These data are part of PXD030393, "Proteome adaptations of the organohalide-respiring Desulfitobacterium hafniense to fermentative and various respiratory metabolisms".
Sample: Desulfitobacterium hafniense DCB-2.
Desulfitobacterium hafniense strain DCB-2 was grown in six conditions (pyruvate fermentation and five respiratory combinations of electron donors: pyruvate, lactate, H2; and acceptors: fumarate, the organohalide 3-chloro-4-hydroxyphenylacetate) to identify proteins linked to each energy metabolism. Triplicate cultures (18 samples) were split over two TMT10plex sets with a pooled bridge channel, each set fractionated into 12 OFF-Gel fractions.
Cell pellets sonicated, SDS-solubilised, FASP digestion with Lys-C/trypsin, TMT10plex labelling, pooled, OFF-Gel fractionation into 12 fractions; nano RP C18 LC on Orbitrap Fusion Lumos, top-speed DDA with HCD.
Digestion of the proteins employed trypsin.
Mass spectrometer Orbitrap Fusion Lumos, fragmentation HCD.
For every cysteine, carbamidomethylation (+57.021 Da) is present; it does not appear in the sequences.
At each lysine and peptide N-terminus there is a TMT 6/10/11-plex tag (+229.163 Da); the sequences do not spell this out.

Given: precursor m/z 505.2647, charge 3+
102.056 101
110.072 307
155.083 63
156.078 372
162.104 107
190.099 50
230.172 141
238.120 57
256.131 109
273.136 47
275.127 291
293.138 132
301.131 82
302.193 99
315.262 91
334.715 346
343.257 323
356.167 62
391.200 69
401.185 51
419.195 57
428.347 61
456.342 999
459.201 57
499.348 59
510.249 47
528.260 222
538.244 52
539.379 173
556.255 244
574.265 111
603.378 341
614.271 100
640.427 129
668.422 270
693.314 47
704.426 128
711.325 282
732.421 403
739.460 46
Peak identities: y1 = 156.078 | y2 = 293.138 | y5 = 614.271 | y6 = 711.325 | y6^2+ = 356.167 | b1 = 343.257 | b2 = 456.342 | b3 = 603.378 | b4 = 732.421 | y2-18 = 275.127 | y6-18 = 693.314 | b3-64 = 539.379 | b4-64 = 668.422 | b5-64 = 739.460 | a1 = 315.262 | a2 = 428.347 | a4 = 704.426 | internal PG = 155.083 | internal PGT-18 = 238.120 | internal PGT = 256.131 | internal YH-28 = 273.136 | internal YH = 301.131 | internal PGTY = 419.195 | internal GTYH = 459.201 | internal PGTYH = 556.255 | Imm-E = 102.056 | Imm-H = 110.072 | intact tag = 230.172
Peptide matches:
1) LLM[+15.9949]EAPGTYHH 0.99
Modified residues: oxidation on M3
Formula: C65[13C]4H105N16[15N]O19S
Error: +8.2 ppm
Explained intensity: 80%
Species: Desulfitobacterium hafniense
Specificity: one end was not made by the enzyme